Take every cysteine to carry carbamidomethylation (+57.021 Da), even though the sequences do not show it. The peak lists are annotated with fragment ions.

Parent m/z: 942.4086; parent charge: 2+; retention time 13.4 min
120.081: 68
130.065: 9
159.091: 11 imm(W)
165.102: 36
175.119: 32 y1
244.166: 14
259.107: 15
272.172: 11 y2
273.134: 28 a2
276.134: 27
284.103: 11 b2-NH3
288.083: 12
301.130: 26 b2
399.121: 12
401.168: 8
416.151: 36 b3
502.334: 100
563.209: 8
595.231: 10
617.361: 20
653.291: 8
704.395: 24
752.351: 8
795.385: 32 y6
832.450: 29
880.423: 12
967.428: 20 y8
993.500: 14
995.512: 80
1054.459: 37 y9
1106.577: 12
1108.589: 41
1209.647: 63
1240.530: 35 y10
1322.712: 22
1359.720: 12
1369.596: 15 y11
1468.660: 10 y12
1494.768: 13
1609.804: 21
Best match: NWDVEWSGDYSLCPR
Reliability: secure
Modifications: only the fixed ones | Formula: C83H114N22O27S | Calculated mass: 1882.7944 Da | Precursor error: +4.4 ppm | Measured neutral mass: 1882.803 Da

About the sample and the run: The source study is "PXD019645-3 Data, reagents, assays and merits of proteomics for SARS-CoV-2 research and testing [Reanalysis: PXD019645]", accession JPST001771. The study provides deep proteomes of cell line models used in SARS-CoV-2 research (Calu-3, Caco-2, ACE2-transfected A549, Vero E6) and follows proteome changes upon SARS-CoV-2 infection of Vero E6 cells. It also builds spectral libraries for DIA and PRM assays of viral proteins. Experimental condition: material: cells. Proteins were proteolysed with trypsin. Analysis was carried out on Orbitrap Fusion Lumos.